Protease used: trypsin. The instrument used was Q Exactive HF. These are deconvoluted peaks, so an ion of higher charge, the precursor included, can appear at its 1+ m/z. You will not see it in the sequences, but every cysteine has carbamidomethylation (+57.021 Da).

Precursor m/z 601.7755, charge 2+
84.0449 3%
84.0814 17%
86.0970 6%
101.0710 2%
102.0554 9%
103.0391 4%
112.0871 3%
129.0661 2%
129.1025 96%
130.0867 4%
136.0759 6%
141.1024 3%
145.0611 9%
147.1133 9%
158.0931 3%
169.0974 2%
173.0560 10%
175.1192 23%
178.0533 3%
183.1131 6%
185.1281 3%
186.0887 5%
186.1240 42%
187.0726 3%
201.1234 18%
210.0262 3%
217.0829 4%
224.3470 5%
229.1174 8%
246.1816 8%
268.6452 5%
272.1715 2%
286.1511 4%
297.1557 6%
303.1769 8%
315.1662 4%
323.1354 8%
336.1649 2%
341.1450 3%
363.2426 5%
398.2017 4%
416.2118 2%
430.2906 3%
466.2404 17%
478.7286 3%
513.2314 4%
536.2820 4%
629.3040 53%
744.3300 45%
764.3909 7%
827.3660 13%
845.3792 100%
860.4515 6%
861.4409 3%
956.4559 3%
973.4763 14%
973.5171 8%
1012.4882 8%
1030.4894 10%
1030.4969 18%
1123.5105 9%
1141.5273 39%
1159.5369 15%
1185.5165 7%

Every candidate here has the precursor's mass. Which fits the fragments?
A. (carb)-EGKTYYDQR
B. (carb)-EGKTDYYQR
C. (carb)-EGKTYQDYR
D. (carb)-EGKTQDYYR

Candidate B: (carb)-EGKTDYYQR. Count the b and y ions that match: 7 for A, 9 for B, 6 for C and 6 for D.

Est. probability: 90%
Annotation:
- y6, 845.38
- y4, 629.30
- y5, 744.33
- int. GK, 186.12
- y1, 175.12
- y8, 1030.50
- immonium K-NH3, 84.08
- y3, 466.24
- y7, 973.48
- y6-H2O, 827.37
- b1, 173.06
- immonium E, 102.06
- a1, 145.06
- y2, 303.18
- y8-H2O, 1012.49
- immonium Y, 136.08
- y2-NH3, 286.15
- int. TD, 217.08
- immonium E-H2O, 84.04
- y1-NH3, 158.09
- b3-NH3, 341.15
- y7-NH3(2+), 478.73
- y7-NH3, 956.46
- immonium R-NH3, 112.09
- immonium Q, 101.07